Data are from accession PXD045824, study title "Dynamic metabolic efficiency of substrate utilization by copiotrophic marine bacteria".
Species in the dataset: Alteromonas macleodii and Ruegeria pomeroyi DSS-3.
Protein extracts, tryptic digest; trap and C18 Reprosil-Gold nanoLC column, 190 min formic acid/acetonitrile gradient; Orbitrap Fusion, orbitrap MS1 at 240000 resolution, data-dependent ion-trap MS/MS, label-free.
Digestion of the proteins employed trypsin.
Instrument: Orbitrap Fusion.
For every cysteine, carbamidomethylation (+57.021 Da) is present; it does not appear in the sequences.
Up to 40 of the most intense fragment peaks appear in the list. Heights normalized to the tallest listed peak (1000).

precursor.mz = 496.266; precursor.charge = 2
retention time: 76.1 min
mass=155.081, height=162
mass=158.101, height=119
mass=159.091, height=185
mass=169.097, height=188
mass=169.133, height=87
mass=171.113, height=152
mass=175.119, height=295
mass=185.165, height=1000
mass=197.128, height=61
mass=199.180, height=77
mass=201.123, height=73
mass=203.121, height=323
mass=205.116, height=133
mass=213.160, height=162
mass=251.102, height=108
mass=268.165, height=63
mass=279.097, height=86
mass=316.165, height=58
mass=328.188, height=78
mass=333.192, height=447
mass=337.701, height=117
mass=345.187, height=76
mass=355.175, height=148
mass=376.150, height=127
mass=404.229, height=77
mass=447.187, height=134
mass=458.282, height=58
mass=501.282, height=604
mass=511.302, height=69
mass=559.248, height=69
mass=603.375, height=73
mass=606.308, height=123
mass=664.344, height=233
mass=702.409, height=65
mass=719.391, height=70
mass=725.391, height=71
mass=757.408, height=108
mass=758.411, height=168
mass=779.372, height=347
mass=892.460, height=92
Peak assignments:
- y2+, 333.192
- y3+, 404.229
- y4+, 501.282
- y5+, 664.344
- y6+, 779.372
- y7+, 892.460
- b2+, 213.160
- b3+, 328.188
- y2-NH3+, 316.165
- a2+, 185.165
- internal PA, 169.097
- internal DY-CO, 251.102
- internal DY, 279.097
- internal PAW, 355.175
- internal DYP, 376.150
- internal DYPA, 447.187
- imm. W, 159.091
Assignment: VIDYPAWK (prob. 99%)
Modifications: none
Formula: C49H70N10O12
Bonds covered: 6 of 7
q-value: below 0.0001
From protein: Ferrochelatase (hemH, Q5LWM0)
Residues: 35-42
Protein's organism: Ruegeria pomeroyi
Precursor neutral mass: 990.517 Da
Order not shown by the fragments: W7-K8